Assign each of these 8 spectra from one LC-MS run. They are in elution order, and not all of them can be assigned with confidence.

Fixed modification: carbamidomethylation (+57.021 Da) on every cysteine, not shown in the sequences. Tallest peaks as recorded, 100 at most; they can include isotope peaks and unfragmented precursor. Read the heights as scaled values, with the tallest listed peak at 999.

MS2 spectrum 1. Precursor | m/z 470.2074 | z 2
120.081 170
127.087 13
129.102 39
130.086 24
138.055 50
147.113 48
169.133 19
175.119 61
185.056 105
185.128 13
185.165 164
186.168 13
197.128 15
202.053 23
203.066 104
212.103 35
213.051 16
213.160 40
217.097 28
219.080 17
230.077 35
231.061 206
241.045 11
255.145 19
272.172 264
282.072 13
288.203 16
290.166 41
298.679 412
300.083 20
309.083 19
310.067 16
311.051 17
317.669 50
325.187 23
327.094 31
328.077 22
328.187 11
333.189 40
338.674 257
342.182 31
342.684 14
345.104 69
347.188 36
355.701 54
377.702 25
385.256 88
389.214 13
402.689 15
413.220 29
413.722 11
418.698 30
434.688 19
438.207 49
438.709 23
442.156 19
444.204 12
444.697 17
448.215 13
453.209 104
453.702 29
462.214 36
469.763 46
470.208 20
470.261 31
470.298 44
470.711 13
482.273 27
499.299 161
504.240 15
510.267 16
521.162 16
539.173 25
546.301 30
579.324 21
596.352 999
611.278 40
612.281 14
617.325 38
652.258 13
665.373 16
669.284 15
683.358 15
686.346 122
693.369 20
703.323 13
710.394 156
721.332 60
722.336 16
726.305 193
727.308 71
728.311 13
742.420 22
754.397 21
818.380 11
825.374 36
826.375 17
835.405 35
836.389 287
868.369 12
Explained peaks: {"147.113": "y1 +K", "333.189": "y2 +W", "721.332": "y5 +ECV", "868.369": "y6 +M[+15.9949]", "434.688": "y6(2+)", "219.080": "b2 +AM[+15.9949]", "129.102": "y1-H2O", "130.086": "y1-NH3", "703.323": "y5-H2O", "402.689": "y6-CH4SO(2+)", "438.207": "precursor-CH4SO(2+)", "470.208": "precursor(2+)", "438.709": "precursor-CH4SO(2+) M+1", "470.711": "precursor(2+) M+1", "722.336": "y5 M+1"}
Best match: AM[+15.9949]ECVWK 90%
Probable second peptide in the scan: DDNPNLPR (2+, m/z 470.73): y1 175.119, b2 231.061, y2 272.172, b3 345.104, y3 385.256, b4 442.156, y4 499.299, y5 596.352, b6 669.284, y6 710.394

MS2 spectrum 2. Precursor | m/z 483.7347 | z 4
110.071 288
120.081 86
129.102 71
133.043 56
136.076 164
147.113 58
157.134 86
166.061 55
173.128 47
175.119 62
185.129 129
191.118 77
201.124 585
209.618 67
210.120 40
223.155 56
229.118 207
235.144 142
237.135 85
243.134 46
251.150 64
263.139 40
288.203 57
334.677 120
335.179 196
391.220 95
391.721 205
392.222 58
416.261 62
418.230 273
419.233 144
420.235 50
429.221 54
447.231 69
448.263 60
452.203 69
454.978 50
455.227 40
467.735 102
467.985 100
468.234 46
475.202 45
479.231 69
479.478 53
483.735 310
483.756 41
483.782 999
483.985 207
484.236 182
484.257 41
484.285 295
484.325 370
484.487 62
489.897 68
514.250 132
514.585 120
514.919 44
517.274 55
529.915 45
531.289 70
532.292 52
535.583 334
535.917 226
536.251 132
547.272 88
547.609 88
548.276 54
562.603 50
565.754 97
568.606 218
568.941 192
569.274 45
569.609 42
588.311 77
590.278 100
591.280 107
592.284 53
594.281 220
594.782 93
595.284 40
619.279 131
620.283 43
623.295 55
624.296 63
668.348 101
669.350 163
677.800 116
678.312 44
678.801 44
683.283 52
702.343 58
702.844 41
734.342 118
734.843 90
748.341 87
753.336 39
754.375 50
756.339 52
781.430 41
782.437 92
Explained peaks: {"175.119": "y1 +R", "447.231": "y4 +GTN", "619.279": "y6 +GD", "756.339": "y7 +H", "565.754": "y10(2+) +NM[+15.9949]L", "677.800": "y12(2+) +SH", "452.203": "y12(3+)", "734.342": "y13(2+) +L", "489.897": "y13(3+)", "535.583": "y14(3+) +H", "568.606": "y15(3+) +V", "454.978": "y16(4+) +L", "229.118": "b2 +DL", "429.221": "y4-H2O", "702.343": "y13-CH4SO(2+)", "201.124": "a2", "467.735": "precursor-CH4SO(4+)", "479.231": "precursor-H2O(4+)", "479.478": "precursor-NH3(4+)", "483.735": "precursor(4+)", "110.071": "imm H", "455.227": "y16(4+) M+1", "467.985": "precursor-CH4SO(4+) M+1", "468.234": "precursor-CH4SO(4+) M+2", "483.985": "precursor(4+) M+1", "484.236": "precursor(4+) M+2", "535.917": "y14(3+) M+1", "536.251": "y14(3+) M+2", "568.941": "y15(3+) M+1", "569.274": "y15(3+) M+2", "569.609": "y15(3+) M+3", "620.283": "y6 M+1", "702.844": "y13-CH4SO(2+) M+1", "734.843": "y13(2+) M+1"}
Best match: DLVHLSHNM[+15.9949]LHGDGTNR 99%

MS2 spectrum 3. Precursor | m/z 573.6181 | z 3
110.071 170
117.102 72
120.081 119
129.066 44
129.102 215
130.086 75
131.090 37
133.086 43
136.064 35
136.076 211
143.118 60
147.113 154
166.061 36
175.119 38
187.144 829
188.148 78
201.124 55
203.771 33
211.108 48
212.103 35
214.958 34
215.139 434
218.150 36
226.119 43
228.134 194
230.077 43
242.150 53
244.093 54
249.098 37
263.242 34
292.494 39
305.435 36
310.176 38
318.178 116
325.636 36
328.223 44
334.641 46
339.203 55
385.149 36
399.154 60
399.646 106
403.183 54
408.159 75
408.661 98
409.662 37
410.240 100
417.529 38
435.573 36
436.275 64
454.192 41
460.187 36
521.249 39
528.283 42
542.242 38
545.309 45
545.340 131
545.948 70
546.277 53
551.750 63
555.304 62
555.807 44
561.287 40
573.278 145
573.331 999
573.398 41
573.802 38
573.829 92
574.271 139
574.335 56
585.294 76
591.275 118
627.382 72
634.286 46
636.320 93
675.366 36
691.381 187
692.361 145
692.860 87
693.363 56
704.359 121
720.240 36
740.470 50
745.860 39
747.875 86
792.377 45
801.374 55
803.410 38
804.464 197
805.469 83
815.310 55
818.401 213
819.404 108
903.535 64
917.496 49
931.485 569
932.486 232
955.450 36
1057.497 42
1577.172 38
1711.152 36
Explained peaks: no ion series assigned
Best match: unassigned

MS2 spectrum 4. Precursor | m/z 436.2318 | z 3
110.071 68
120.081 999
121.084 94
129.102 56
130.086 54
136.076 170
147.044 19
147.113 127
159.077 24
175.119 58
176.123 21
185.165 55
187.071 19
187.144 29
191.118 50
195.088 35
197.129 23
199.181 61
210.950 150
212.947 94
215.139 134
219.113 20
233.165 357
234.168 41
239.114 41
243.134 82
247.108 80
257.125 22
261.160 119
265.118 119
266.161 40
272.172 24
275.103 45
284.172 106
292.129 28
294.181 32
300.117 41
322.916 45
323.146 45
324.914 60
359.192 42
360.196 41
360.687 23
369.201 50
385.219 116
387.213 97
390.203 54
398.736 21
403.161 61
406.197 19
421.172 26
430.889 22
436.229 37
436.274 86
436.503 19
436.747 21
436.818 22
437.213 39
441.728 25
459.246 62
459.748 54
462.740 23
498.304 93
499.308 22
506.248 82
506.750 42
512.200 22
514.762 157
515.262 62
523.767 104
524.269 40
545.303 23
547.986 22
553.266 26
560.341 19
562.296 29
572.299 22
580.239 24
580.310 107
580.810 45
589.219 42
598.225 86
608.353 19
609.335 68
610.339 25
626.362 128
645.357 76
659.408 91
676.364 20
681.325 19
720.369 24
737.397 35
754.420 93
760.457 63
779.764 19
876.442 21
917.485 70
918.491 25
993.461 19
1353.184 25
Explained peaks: {"147.113": "y1 +K", "284.172": "y2 +H", "385.219": "y3 +T", "498.304": "y4 +L", "626.362": "y5 +Q", "754.420": "y6 +Q", "917.485": "y7 +Y", "459.246": "y7(2+)", "523.767": "y8(2+) +E", "580.310": "y9(2+) +L", "261.160": "b2 +FL", "390.203": "b3 +E", "553.266": "b4 +Y", "681.325": "b5 +Q", "129.102": "y1-H2O", "130.086": "y1-NH3", "266.161": "y2-H2O", "608.353": "y5-H2O", "609.335": "y5-NH3", "737.397": "y6-NH3", "369.201": "y6-NH3(2+)", "514.762": "y8-H2O(2+)", "233.165": "a2", "436.229": "precursor(3+)", "187.144": "internal LT-CO", "197.129": "internal LT-H2O", "215.139": "internal LT", "239.114": "internal TH", "243.134": "internal LE", "257.125": "internal QQ", "292.129": "internal YQ", "403.161": "internal EYQ-H2O", "406.197": "internal LEY", "421.172": "internal EYQ", "110.071": "imm H", "120.081": "imm F", "136.076": "imm Y", "121.084": "imm F M+1", "234.168": "a2 M+1", "459.748": "y7(2+) M+1", "499.308": "y4 M+1", "515.262": "y8-H2O(2+) M+1", "524.269": "y8(2+) M+1", "580.810": "y9(2+) M+1", "610.339": "y5-NH3 M+1", "918.491": "y7 M+1"}
Best match: FLEYQQLTHK 99%

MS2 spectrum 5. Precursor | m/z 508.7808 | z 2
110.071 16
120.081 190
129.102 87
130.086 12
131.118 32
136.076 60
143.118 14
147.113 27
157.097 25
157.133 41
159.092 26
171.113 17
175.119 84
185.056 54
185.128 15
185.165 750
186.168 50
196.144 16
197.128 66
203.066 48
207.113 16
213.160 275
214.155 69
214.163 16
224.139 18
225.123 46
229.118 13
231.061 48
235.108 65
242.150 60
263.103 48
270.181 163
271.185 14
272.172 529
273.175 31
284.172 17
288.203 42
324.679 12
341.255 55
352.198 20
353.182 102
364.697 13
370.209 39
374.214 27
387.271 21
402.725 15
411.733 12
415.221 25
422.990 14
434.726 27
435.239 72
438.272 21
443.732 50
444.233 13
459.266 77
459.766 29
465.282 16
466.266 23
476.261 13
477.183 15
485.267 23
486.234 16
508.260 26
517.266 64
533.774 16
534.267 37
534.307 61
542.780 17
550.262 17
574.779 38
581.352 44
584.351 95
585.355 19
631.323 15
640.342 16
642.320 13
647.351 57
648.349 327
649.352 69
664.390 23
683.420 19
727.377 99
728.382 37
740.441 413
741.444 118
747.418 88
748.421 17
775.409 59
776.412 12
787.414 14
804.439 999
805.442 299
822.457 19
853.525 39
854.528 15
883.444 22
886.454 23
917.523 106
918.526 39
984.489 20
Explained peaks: {"147.113": "y1 +K", "647.351": "y5", "775.409": "y6 +Q", "242.150": "b2 +QL", "370.209": "b3 +Q", "129.102": "y1-H2O", "130.086": "y1-NH3", "224.139": "b2-H2O", "225.123": "b2-NH3", "352.198": "b3-H2O", "353.182": "b3-NH3", "214.155": "a2", "159.092": "imm W", "776.412": "y6 M+1"}
Best match: QLQEKGWK 65%; else LQQNISWK 25%
Probable second peptide in the scan: VLGVNVM[+15.9949]LR (2+, m/z 508.80): y1 175.119, b2 213.160, b3 270.181, y2 288.203, y3 435.239, y4 534.307, y5 648.349, y6 747.418, y7 804.439, y8 917.523

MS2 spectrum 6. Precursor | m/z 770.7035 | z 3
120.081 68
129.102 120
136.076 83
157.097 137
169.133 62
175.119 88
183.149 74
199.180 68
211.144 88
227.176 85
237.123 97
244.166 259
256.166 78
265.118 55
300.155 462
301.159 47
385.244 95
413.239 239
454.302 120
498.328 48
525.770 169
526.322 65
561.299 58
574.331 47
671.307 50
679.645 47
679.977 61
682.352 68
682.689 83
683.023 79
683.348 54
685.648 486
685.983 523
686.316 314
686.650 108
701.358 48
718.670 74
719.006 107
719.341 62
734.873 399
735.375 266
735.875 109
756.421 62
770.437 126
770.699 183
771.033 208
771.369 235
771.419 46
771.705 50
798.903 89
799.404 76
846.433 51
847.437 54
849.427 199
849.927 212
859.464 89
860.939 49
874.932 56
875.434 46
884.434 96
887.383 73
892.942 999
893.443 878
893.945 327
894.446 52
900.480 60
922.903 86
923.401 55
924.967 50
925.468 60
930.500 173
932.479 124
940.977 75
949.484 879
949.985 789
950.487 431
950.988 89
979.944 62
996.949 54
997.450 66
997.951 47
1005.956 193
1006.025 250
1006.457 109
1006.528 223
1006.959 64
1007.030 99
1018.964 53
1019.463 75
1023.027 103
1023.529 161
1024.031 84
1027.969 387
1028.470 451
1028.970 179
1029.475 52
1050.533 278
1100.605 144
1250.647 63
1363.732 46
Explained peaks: no ion series assigned
Best match: unidentified

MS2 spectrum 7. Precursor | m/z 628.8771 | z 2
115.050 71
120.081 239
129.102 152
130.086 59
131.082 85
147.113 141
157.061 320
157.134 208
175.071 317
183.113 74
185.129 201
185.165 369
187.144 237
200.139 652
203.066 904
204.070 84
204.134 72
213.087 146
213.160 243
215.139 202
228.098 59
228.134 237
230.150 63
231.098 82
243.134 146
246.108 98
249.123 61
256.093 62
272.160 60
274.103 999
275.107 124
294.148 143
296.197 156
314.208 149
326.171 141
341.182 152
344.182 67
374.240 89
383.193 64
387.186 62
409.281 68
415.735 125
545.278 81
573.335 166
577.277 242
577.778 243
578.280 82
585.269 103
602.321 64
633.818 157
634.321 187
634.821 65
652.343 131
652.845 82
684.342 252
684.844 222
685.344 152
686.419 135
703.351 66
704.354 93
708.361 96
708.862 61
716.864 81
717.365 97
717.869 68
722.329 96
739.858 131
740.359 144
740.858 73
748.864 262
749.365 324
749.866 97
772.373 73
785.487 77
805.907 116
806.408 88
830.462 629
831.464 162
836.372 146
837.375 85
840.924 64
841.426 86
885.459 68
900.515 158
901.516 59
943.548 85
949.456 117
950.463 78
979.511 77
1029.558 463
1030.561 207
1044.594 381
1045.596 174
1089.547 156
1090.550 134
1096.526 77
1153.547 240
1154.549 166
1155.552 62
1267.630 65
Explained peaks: {"147.113": "y1 +K", "830.462": "y8", "415.735": "y8(2+)", "943.548": "y9 +L", "1044.594": "y10 +T", "213.160": "b2 +LV", "314.208": "b3 +T", "129.102": "y1-H2O", "130.086": "y1-NH3", "200.139": "y2-H2O", "296.197": "b3-H2O", "409.281": "b4-H2O", "185.165": "a2", "831.464": "y8 M+1", "1045.596": "y10 M+1"}
Best match: LVTLPDITSVAK 90%
Probable second peptide in the scan: SDALETLGFLNHYQM[+15.9949]K (3+, m/z 628.31): b2 203.066, b3 274.103, y2 294.148, b4 387.186, y4 585.269, y5 722.329, y6 836.372, y7 949.456, y8 1096.526, y9 1153.547

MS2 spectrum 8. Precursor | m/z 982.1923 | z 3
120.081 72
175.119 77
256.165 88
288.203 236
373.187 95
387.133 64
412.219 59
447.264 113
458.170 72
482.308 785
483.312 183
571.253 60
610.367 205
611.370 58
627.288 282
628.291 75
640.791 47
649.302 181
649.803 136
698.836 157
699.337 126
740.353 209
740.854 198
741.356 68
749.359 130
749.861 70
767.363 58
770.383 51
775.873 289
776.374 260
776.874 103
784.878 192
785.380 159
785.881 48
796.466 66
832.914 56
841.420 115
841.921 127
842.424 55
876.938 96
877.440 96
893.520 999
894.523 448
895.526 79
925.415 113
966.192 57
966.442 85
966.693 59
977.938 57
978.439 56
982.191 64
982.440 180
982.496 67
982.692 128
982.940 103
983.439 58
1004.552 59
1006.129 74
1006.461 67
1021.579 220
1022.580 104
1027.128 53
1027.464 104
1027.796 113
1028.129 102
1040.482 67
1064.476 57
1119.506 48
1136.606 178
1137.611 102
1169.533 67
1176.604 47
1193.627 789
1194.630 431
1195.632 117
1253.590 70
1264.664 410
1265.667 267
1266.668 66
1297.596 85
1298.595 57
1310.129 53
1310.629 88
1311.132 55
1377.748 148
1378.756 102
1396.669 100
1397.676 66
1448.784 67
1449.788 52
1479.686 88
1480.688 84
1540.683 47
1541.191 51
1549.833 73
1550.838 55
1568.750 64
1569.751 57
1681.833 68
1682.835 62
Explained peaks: no ion series assigned
Best match: unidentified

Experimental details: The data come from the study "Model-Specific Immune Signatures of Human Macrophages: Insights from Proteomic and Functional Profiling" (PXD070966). The sample comes from Homo sapiens. Sample conditions: material: PBMC-derived macrophages; treatment: untreated; time: 48 h; medium: RPMI-1640 with 5% human serum and M-CSF. The enzyme used for digestion was trypsin. Mass spectrometer Orbitrap Exploris 480, fragmentation HCD.